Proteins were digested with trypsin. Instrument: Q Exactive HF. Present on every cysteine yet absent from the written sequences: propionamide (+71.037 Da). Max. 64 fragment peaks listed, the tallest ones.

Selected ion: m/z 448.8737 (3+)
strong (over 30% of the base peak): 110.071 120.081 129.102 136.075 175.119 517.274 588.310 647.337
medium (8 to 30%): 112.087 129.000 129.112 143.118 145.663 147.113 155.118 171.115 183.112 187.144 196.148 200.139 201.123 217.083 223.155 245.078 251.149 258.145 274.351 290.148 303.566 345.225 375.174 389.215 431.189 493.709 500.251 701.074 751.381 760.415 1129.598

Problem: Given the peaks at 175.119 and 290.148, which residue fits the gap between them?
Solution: Gap: 115.029 | Match: aspartate (D) | Residue mass: 115.027

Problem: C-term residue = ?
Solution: Arginine, R.

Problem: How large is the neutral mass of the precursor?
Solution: 1343.599 Da, i.e. (m/z − 1.00728) × 3.

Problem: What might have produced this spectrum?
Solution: DETFTYAQVDR
ID confidence: 99%

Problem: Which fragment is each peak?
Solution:
- y(1)+, 175.119
- imm. Y, 136.075
- imm. F, 120.081
- y(4)+, 517.274
- y(5)+, 588.310
- a(2)+, 217.083
- y(3)+, 389.215
- y(2)+, 290.148
- y(6)+, 751.381
- imm. R-NH3, 112.087
- b(2)+, 245.078
- y(8)++, 500.251

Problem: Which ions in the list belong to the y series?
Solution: y1, y2, y3, y4, y5, y6 and y8.

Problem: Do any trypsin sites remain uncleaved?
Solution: None were missed.